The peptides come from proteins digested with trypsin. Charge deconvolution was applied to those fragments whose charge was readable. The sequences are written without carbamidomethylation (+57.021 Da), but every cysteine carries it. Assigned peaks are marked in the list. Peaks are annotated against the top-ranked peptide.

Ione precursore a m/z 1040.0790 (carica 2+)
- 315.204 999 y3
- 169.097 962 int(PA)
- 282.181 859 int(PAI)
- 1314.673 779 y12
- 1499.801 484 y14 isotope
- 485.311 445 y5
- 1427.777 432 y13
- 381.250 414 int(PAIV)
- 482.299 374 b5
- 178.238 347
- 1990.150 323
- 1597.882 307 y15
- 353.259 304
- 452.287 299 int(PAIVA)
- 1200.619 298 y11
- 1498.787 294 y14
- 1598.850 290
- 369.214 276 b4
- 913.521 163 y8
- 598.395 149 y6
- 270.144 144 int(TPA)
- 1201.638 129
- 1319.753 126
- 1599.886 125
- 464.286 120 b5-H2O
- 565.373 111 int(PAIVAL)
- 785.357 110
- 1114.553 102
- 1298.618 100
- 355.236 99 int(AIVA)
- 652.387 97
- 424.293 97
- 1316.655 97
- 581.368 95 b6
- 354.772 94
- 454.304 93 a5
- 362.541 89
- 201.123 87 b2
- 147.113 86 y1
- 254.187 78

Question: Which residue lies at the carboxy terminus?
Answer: Lysine (K)

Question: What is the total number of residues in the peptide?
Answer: Residues: 20.

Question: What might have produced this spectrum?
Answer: VTPAIVALNGTEWEIGLPAK
Match confidence: 99%

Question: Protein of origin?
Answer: Heat shock 70 kDa protein 14 (SFRICE019243.2, A0A2H1WS87, Spodoptera frugiperda), residues 35 to 54; it is shared, with other genes numbering 1.